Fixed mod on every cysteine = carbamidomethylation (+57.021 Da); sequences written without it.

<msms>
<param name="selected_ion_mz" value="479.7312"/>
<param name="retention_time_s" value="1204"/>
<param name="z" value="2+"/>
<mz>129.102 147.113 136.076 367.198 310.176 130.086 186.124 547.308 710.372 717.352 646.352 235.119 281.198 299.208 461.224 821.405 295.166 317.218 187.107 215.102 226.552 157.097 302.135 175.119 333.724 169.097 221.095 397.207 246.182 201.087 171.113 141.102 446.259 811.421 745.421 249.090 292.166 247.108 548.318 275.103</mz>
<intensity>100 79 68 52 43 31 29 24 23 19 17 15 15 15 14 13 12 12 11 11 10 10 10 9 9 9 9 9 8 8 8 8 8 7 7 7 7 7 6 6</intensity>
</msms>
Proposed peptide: M[Oxidation]TYTEAVK (prob. 0.99)
PTMs: oxidation on M1 | Theoretical neutral mass: 957.4477 Da | Share of listed intensity explained: 54% | Bond coverage: 7 of 7 | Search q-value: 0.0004 | Species: Fervidobacterium pennivorans | Observed mass: 957.448 Da | Order not shown by the fragments: none
Fragment ions:
| m/z | ion |
|---|---|
| 147.11 | y1+ |
| 246.18 | y2+ |
| 317.22 | y3+ |
| 446.26 | y4+ |
| 547.31 | y5+ |
| 710.37 | y6+ |
| 811.42 | y7+ |
| 249.09 | b2+ |
| 129.10 | y1-H2O+ |
| 130.09 | y1-NH3+ |
| 299.21 | y3-H2O+ |
| 397.21 | y7-H2O++ |
| 221.10 | a2+ |
| 302.14 | int. TEA |
| 136.08 | imm Y |

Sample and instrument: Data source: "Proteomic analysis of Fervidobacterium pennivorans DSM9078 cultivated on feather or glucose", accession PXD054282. The sample was obtained from Fervidobacterium pennivorans DSM 9078. The sample: strain: DSM 9078; genome: CP003260. Peptides were produced with trypsin as the protease. MS instrument: Orbitrap Exploris 480.